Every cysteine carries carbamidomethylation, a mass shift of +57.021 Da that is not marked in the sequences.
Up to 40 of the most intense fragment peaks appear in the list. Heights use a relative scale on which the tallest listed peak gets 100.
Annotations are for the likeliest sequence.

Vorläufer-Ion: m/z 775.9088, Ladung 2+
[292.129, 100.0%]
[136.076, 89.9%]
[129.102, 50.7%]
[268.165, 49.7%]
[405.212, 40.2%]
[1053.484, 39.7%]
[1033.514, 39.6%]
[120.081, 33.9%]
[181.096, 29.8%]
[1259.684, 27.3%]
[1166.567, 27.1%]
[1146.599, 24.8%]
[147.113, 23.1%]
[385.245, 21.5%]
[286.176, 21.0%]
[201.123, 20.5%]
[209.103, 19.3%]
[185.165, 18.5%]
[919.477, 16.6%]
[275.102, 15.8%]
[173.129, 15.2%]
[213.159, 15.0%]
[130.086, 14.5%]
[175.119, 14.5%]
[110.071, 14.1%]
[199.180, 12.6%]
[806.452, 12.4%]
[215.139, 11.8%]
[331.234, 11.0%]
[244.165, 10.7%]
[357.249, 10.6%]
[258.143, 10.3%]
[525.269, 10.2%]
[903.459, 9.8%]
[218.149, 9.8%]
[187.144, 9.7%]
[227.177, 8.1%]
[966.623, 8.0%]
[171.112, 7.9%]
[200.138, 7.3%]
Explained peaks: 147.113 y1 +K; 218.149 y2 +A; 331.234 y3 +L; 919.477 y9; 1033.514 y10 +N; 1146.599 y11 +I; 1259.684 y12 +L; 292.129 b2 +YQ; 405.212 b3 +L; 129.102 y1-H2O; 130.086 y1-NH3; 200.138 y2-H2O; 201.123 y2-NH3; 275.102 b2-NH3; 171.112 int AV; 185.165 int VL-CO; 199.180 int LI-CO; 213.159 int VL; 227.177 int LI; 136.076 Imm-Y
Ranked matches:
#1 YQLINSDSEAVLAK (0.99)
Formula: C68H111N17O24 | Cleavages seen: 7 of 13 | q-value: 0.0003 | Stretches of unproven order: Y1-Q2, S6-V11

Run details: Digestion enzyme: trypsin.